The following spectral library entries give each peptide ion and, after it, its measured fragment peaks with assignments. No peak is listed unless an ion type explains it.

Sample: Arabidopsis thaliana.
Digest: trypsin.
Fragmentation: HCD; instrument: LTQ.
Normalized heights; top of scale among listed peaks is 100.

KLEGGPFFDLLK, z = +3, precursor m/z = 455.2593
> 782.444 16 = y6
> 729.392 15 = b7
> 635.375 38 = y5
> 582.322 7 = b6
> 554.332 2 = a6
> 523.257 3 = int FFDL
> 507.221 2 = int PFFD
> 488.307 25 = y4
> 485.271 93 = b5
> 467.260 5 = b5-18
> 457.278 8 = a5
> 440.254 6 = y7^2+
> 428.254 3 = b4
> 410.234 2 = b4-18
> 410.172 9 = int FFD
> 376.186 18 = int FDL
> 373.280 14 = y3
> 371.230 3 = b3
> 357.176 3 = int LEGG
> 353.218 2 = b3-18
> 342.201 3 = int DLL
> 318.190 4 = y5^2+
> 291.666 4 = b6^2+
> 263.102 10 = int FD
> 260.196 20 = y2
> 245.129 2 = int PF
> 242.186 5 = b2
> 235.107 3 = int FD-28
> 229.118 9 = int DL
> 227.174 4 = int LL
> 217.132 5 = int PF-28
> 201.123 7 = int DL-28
> 199.180 6 = int LL-28
> 177.113 4 = b3-18^2+
> 155.082 2 = int GP
> 147.113 26 = y1
> 130.086 11 = y1-17
> 129.102 22 = y1-18
> 120.081 100 = Imm-F
> 102.055 2 = Imm-E
Est. probability: 99%

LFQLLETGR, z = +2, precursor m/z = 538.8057
> 963.520 5 = y8
> 816.454 22 = y7
> 799.425 8 = y7-17
> 688.397 28 = y6
> 575.314 22 = y5
> 462.231 14 = y4
> 399.726 12 = y7-18^2+
> 389.217 12 = b3
> 333.184 11 = y3
> 261.159 17 = b2
> 233.164 51 = a2
> 175.119 19 = y1
> 158.092 4 = y1-17
> 120.081 100 = Imm-F
> 102.055 9 = Imm-E
> 101.071 19 = Imm-Q
Est. probability: 90%

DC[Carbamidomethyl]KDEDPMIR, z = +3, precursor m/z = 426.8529
> 763.251 13 = b6
> 648.225 15 = b5
> 519.186 9 = b4
> 516.296 100 = y4
> 419.243 52 = y3
> 288.202 46 = y2
> 276.065 11 = b2
> 271.175 8 = y2-17
> 258.651 63 = y4^2+
> 248.069 9 = a2
> 175.119 72 = y1
> 158.092 9 = y1-17
> 133.043 9 = Imm-C(cam)
> 104.053 8 = Imm-M
> 102.055 27 = Imm-E
Est. probability: 99%

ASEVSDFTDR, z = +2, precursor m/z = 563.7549
> 968.431 15 = y8
> 839.387 45 = y7
> 740.320 100 = y6
> 653.287 25 = y5
> 538.262 40 = y4
> 391.189 12 = y3
> 316.150 19 = int SEV
> 288.119 32 = b3
> 270.108 64 = b3-18
> 175.119 66 = y1
> 159.076 33 = b2
> 158.092 7 = y1-17
> 141.066 31 = b2-18
> 131.081 19 = a2
> 120.081 63 = Imm-F
> 102.055 39 = Imm-E
Est. probability: 99%